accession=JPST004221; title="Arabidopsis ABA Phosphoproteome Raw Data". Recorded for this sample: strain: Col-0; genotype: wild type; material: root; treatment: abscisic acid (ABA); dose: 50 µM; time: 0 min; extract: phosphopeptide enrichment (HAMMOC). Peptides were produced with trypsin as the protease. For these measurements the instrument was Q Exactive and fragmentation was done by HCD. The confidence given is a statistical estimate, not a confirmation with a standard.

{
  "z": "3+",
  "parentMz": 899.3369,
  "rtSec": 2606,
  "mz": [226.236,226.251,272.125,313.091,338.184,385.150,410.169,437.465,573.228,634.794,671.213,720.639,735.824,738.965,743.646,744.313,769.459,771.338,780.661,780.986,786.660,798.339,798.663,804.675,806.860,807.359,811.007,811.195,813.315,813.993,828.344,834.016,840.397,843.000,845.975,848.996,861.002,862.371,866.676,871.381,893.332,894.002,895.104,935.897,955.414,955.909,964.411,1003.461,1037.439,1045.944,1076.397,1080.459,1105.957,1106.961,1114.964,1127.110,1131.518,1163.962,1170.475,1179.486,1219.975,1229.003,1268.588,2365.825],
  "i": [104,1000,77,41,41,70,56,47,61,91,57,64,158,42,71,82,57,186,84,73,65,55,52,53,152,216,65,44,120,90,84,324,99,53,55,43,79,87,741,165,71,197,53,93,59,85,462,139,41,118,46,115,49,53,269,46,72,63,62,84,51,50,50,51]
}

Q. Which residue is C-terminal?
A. Arginine, written R.

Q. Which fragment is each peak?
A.
272.125,b(3)
634.794,y(10)++
671.213,b(6)-H3PO4
735.824,y(12)++
771.338,y(13)++
798.339,y(14)-NH3++
806.860,y(14)++
807.359,y(14)++ isotope
840.397,y(7)
862.371,y(15)-H2O++
866.676,precursor-H3PO4+++
871.381,y(15)++
893.332,precursor-H2O+++
935.897,y(16)++
955.414,y(17)-H2O++
955.909,y(17)-H2O++ isotope
964.411,y(17)++
1003.461,y(8)
1037.439,y(18)-NH3++
1045.944,y(18)++
1080.459,y(19)-H3PO4++
1131.518,y(9)
1163.962,y(20)-H3PO4++
1268.588,y(10)

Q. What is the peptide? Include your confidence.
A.
#1 AAES(ph)S(ph)YGEEAASDHQYGEVNHER: 99%

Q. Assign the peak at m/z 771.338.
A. m/z 771.338 corresponds to y(13)++, i.e. the last 13 residues (ASDHQYGEVNHER), charge 2+.

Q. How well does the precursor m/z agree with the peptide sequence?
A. The calculated m/z equals 899.3360; accordingly, the error equals +1.0 ppm.